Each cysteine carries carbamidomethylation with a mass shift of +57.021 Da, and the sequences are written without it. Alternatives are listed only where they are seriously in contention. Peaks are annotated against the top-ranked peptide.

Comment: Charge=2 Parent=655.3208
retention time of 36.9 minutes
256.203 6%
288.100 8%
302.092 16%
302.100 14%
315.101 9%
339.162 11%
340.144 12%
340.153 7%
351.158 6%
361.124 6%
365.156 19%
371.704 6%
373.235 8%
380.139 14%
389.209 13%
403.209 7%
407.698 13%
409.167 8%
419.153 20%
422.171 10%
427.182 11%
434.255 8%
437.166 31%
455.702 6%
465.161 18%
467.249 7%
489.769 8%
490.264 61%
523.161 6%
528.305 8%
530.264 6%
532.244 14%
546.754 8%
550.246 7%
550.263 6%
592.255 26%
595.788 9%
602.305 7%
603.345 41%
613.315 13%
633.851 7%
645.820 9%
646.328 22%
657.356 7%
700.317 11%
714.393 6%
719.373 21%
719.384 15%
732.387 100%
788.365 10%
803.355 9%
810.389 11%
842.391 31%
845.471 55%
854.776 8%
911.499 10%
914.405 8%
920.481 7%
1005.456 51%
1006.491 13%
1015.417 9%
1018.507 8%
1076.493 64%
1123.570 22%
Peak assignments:
mz,ion
389.209,y5
490.264,y6
603.345,y7
732.387,y8
845.471,y9
1123.570,y11
302.100,b3
465.161,b4
437.166,a4
Best hit: ADDYIEITGAGGK (confidence 0.99)
Mods: none; Formula: C56H88N14O22; Calculated monoisotopic mass: 1308.6198 Da; Precursor mass error: +5.6 ppm; Bonds covered: 7 of 12; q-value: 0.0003; Protein: Deoxynucleoside triphosphate triphosphohydrolase SAMHD1 (SAMHD1, Q9Y3Z3); Protein positions: 393-405; Order not fixed by the main ion series: A1-D2, G9-K13

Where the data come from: Sample: Homo sapiens. The sample: strain: FreeStyle 293-F; material: cells; treatment: glucagon (1-29); dose: 1 µM; time: 10 min. Protein digestion was performed with trypsin.